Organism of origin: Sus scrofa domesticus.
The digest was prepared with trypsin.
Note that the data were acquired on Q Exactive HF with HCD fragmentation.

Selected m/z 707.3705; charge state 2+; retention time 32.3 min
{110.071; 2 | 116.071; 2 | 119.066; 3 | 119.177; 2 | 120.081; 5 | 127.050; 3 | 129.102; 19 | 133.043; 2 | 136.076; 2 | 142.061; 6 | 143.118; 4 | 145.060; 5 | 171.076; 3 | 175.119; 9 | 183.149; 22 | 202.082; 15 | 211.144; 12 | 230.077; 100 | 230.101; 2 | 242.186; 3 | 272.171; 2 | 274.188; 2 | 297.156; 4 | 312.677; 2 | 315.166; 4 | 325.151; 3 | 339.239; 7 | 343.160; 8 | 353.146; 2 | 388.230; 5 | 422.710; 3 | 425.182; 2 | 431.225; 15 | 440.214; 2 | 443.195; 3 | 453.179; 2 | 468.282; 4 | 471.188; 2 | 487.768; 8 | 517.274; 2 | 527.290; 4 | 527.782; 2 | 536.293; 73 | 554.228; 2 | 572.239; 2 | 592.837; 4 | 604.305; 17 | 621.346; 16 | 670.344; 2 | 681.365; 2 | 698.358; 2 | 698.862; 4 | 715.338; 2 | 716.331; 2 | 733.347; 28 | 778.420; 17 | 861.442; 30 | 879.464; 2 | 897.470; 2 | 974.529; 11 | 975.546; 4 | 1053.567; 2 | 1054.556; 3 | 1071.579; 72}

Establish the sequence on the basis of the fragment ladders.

The precursor is at m/z 707.3705, its charge is 2+, and its neutral mass is 1412.726 Da.

y ions, from the C-terminus, starting at water plus a proton (19.018):
y1 175.119: +156.101 = R
y2 274.188: +99.069 = V
y3 388.230: +114.042 = N
y4 517.274: +129.044 = E
y5 604.305: +87.031 = S
y6 733.347: +129.042 = E
y7 861.442: +128.095 = K
y8 974.529: +113.087 = L/I
y9 1071.579: +97.050 = P
How far from the last y ion to MH+? 342.15 = an unread stretch

Reading from the N-terminal end, the b series starts at a proton (1.007):
b2 230.077: +229.070 = a gap that fits D + N (order open)
b3 343.160: +113.083 = L/I
b4 440.214: +97.054 = P
b? 897.470: +457.256 = an unread stretch

That gives [229.070]LPLKESENVR; these steps do not settle the rest. L is written for L/I.

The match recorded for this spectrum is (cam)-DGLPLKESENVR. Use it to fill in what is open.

The gap of 229.070 is (cam)-DG, calculated 229.070.
The peptide's calculated mass is 1412.726 Da.

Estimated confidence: 85%
Matched peaks: 230.077 b2, 536.293 y9(2+), 1071.579 y9, 861.442 y7, 733.347 y6, 183.149 int(LP-CO), 604.305 y5, 621.346 y11(2+), 431.225 y7(2+), 202.082 a2, 211.144 int(LP), 974.529 y8, 175.119 y1, 487.768 y8(2+), 343.160 b3, 339.239 int(PLK), 388.230 y3, 145.060 a1, 527.290 y9-H2O(2+), 468.282 int(PLKE), 698.862 p-NH3(2+), 315.166 a3, 592.837 y10(2+), 1054.556 y9-NH3, 242.186 int(LK), 325.151 b3-H2O, 422.710 y7-NH3(2+), 527.782 y9-NH3(2+), 879.464 b8-H2O, 517.274 y4, 274.188 y2, 440.214 b4, 1053.567 y9-H2O, 715.338 y6-H2O, 897.470 b8